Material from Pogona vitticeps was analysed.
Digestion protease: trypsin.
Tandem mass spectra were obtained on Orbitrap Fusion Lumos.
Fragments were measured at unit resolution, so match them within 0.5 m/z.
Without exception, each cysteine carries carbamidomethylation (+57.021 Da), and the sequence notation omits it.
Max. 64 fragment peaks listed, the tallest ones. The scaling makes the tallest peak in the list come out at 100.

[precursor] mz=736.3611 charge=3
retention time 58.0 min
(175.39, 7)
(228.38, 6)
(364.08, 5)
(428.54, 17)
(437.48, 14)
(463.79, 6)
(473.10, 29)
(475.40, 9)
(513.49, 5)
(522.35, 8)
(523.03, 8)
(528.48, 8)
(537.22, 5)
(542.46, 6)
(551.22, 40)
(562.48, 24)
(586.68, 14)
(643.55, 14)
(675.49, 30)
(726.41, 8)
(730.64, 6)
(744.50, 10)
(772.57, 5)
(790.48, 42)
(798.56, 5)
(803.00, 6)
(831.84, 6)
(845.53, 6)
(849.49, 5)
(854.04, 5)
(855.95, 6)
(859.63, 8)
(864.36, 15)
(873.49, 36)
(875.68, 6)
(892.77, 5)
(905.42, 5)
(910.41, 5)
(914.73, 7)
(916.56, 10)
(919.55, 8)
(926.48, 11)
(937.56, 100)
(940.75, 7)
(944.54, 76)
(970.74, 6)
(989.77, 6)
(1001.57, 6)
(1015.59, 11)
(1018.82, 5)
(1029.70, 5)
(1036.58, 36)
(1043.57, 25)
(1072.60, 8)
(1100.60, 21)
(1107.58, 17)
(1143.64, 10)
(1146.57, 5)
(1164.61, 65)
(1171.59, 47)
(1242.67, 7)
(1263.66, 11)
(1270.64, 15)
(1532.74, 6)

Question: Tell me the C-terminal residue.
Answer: Arginine [R].

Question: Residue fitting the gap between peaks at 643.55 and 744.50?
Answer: Subtraction gives 100.95, which matches the residue mass of threonine (T) (101.05).

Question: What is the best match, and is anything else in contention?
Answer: RGTGGVDTEAVGAVFDISNADR (confidence 99%)

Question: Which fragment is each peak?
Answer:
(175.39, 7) n/a
(228.38, 6) n/a
(364.08, 5) n/a
(428.54, 17) n/a
(437.48, 14) b9^2
(463.79, 6) n/a
(473.10, 29) b10^2
(475.40, 9) y4
(513.49, 5) b11-H2O^2
(522.35, 8) b11^2
(523.03, 8) n/a
(528.48, 8) b6
(537.22, 5) n/a
(542.46, 6) n/a
(551.22, 40) b12^2
(562.48, 24) y5
(586.68, 14) b13^2
(643.55, 14) b7
(675.49, 30) y6
(726.41, 8) b8-H2O
(730.64, 6) parent-H2O^3
(744.50, 10) b8
(772.57, 5) n/a
(790.48, 42) y7
(798.56, 5) n/a
(803.00, 6) n/a
(831.84, 6) n/a
(845.53, 6) a9
(849.49, 5) n/a
(854.04, 5) n/a
(855.95, 6) n/a
(859.63, 8) n/a
(864.36, 15) n/a
(873.49, 36) b9
(875.68, 6) n/a
(892.77, 5) n/a
(905.42, 5) n/a
(910.41, 5) n/a
(914.73, 7) n/a
(916.56, 10) a10
(919.55, 8) y8-H2O
(926.48, 11) b10-H2O
(937.56, 100) y8
(940.75, 7) n/a
(944.54, 76) b10
(970.74, 6) n/a
(989.77, 6) n/a
(1001.57, 6) n/a
(1015.59, 11) a11
(1018.82, 5) n/a
(1029.70, 5) n/a
(1036.58, 36) y9
(1043.57, 25) b11
(1072.60, 8) a12
(1100.60, 21) b12
(1107.58, 17) y10
(1143.64, 10) a13
(1146.57, 5) y11-H2O
(1164.61, 65) y11
(1171.59, 47) b13
(1242.67, 7) n/a
(1263.66, 11) y12
(1270.64, 15) b14
(1532.74, 6) b16

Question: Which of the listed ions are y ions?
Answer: y4, y5, y6, y7, y8, y9, y10, y11 and y12.

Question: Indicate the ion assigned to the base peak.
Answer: The identity of the m/z 937.56 peak is y8: the last 8 residues (FDISNADR), charge 1+.

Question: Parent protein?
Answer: Creatine kinase M-type (CKM, A0A6J0T6F6), residues 320 to 341.

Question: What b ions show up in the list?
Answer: b6, b7, b8, b9, b10, b11, b12, b13, b14 and b16.